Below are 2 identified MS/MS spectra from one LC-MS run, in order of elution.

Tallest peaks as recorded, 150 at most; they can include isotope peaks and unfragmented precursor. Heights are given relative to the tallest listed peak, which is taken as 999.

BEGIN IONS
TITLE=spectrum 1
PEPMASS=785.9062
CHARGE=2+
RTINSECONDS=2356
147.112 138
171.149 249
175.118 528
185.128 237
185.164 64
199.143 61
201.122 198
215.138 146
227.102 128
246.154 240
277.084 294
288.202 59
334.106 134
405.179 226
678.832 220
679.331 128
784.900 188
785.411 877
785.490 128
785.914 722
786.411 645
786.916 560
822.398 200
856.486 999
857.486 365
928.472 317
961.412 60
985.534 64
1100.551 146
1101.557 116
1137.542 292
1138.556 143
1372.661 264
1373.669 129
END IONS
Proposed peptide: VVSGQDEPTADLLAR, 90%
Modifications: none; Precursor error: -1.3 ppm
Peaks accounted for: 171.149 [a2], 175.118 [y1], 185.128 [internal-LA], 199.143 [b2], 227.102 [internal-EP], 246.154 [y2], 856.486 [y8], 857.486 [y8 iso1], 985.534 [y9], 1100.551 [y10], 1101.557 [y10 iso1], 1372.661 [y13], 1373.669 [y13 iso1]

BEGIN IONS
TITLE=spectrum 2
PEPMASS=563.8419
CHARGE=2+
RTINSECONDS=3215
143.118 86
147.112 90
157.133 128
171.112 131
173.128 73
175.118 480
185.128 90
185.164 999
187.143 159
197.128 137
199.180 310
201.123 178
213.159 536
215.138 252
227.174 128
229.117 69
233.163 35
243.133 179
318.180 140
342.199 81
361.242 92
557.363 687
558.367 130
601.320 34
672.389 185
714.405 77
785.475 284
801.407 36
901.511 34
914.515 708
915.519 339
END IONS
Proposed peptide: VLEIDPVTLK, 95%
Modifications: none; Precursor error: +4.2 ppm
Peaks accounted for: 147.112 [y1], 173.128 [internal-VT-28], 185.164 [a2], 187.143 [internal-TL-28], 197.128 [internal-PV], 201.123 [internal-VT], 213.159 [b2], 215.138 [internal-TL], 229.117 [internal-ID], 243.133 [internal-LE], 342.199 [b3], 361.242 [y3], 557.363 [y5], 558.367 [y5 iso1], 672.389 [y6], 785.475 [y7], 914.515 [y8], 915.519 [y8 iso1]

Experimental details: Digestion enzyme: trypsin. MS/MS acquired on Q Exactive HF.